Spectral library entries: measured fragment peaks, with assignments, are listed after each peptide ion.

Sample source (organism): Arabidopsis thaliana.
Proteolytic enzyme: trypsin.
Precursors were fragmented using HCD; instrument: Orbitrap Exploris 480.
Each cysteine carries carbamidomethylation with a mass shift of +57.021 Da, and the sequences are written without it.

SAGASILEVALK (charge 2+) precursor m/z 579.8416
120.0790 : 21,
120.0967 : 8,
122.7128 : 6,
128.1055 : 8,
129.1008 : 43 y1-H2O,
130.0634 : 17,
130.0841 : 10 y1-NH3,
131.0799 : 53 a2,
131.1271 : 7,
136.0741 : 42,
141.1002 : 9,
143.1156 : 70,
145.0930 : 7,
147.1109 : 26 y1,
149.0423 : 41,
159.0741 : 40 b2,
159.0890 : 15,
159.1119 : 8,
167.0532 : 25,
171.1109 : 9,
181.0461 : 11,
181.2060 : 7,
185.1626 : 10,
186.1206 : 8,
187.1050 : 22,
197.1619 : 7,
201.1214 : 14,
203.0992 : 23,
203.1185 : 21,
213.1569 : 8,
215.0982 : 11,
216.0942 : 39 b3,
219.1301 : 7,
221.0806 : 9,
231.0920 : 100,
239.0914 : 17,
242.1827 : 30 y2-H2O,
259.1353 : 14,
260.1936 : 8 y2,
270.1803 : 9,
285.0066 : 11,
286.1353 : 8,
299.0562 : 8,
301.1837 : 17,
332.1541 : 11,
355.0650 : 30,
357.0634 : 25,
362.1324 : 56,
371.4959 : 7,
433.1949 : 11,
457.5636 : 10,
474.9951 : 27,
559.3290 : 15,
672.4222 : 29 y6,
785.5086 : 11 y7,
872.5349 : 20 y8,
943.5706 : 11 y9,
1000.5836 : 19 y10,
1001.5685 : 8
Confidence: very high

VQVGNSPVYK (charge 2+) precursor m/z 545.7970
129.1004 : 19 y1-H2O,
130.0844 : 7 y1-NH3,
136.0731 : 8 imm(Y),
144.0726 : 6,
147.1108 : 18 y1,
169.1310 : 8,
183.1107 : 8,
187.1415 : 17,
199.1375 : 7,
200.1362 : 17 a2,
211.1049 : 38 b2-NH3,
228.1308 : 77 b2,
244.1602 : 11,
245.5274 : 6,
248.3089 : 6,
310.1720 : 22 y2,
312.3972 : 8,
327.1983 : 7 b3,
358.1670 : 11 int(VGNS),
455.2147 : 10,
487.2527 : 20 y9-H2O²⁺,
500.1539 : 6,
506.2887 : 37 y4,
509.2676 : 8,
554.2868 : 8,
593.3183 : 16 y5,
700.3292 : 8,
764.3826 : 58 y7,
765.3729 : 10,
819.3613 : 10,
846.4072 : 8,
863.4509 : 100 y8,
876.3932 : 9,
974.4745 : 15 y9-NH3
Confidence: very high

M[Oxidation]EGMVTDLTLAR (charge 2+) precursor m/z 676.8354
120.0793 : 29,
129.1006 : 52,
130.0636 : 18,
136.0740 : 29,
140.0215 : 13,
146.0583 : 24,
159.0892 : 21,
168.9607 : 15,
219.0756 : 19,
249.0871 : 34 a2,
277.0814 : 61 b2,
287.8020 : 14,
296.4873 : 14,
334.1018 : 44 b3,
359.2330 : 13 y3,
402.2541 : 14,
460.2743 : 22 y4,
465.1398 : 17 b4,
573.3610 : 38 y5,
574.1933 : 16,
617.5427 : 14,
688.3853 : 39 y6,
789.4388 : 100 y7,
888.4969 : 62 y8,
1076.5671 : 65 y10,
1077.5874 : 29,
1206.6262 : 15
Confidence: high